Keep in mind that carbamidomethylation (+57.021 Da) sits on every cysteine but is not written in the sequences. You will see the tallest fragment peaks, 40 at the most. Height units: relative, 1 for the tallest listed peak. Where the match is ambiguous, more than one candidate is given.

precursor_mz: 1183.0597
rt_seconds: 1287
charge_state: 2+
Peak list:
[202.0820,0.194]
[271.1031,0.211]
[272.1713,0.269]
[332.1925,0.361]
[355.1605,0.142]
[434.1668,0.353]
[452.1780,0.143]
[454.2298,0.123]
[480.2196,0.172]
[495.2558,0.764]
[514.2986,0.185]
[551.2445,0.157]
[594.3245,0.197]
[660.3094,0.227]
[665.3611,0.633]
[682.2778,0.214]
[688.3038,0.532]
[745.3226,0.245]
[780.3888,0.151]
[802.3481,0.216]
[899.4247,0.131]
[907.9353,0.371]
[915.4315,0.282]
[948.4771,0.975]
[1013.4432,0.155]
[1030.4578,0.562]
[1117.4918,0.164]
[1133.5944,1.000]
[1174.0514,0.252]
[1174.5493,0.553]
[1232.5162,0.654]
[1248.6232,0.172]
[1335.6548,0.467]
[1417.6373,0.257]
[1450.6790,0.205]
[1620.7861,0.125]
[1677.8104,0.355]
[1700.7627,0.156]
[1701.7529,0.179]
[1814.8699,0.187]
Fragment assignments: y11 = 1133.5944, y9 = 948.4771, y4 = 495.2558, b12 = 1232.5162, y6 = 665.3611, b10 = 1030.4578, precursor-NH3^2 = 1174.5493, b6 = 688.3038, y13 = 1335.6548, y18^2 = 907.9353, y3 = 332.1925, y17 = 1677.8104, b4-H2O = 434.1668, b9 = 915.4315, b14 = 1417.6373, precursor-H2O^2 = 1174.0514, b7 = 745.3226, a6 = 660.3094, b8 = 802.3481, b3-H2O = 271.1031, y14 = 1450.6790, y5 = 594.3245, b2 = 202.0820, y18 = 1814.8699, b17+i = 1701.7529, y12 = 1248.6232, b11 = 1117.4918, b5 = 551.2445, b17 = 1700.7627, y7 = 780.3888, b4 = 452.1780, PADA internal = 355.1605, y18-NH3^2 = 899.4247, y16 = 1620.7861, PADAV internal = 454.2298
Proposed peptide: NSSYVHGGLDSN(+0.98)GKPADAVYGQK
Match probability: 0.99
Monoisotopic mass: 2364.0982 Da | Intensity explained: 92% | Taxon: Homo sapiens | Order not fixed by the main ion series: N1-S2, S3-Y4, G13-K14, P15-A16, G21-K23

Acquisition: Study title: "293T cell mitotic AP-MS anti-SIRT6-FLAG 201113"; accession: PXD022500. Material from Homo sapiens was analysed. The sample: strain: HEK293T; material: cells; treatment: paclitaxel (mitotic arrest); time: mitosis; medium: DMEM with 10% fetal bovine serum; extract: anti-FLAG immunoprecipitation, in-gel digest. The enzyme used for digestion was trypsin. The mass spectrometer used was Q Exactive HF, with HCD as the fragmentation method.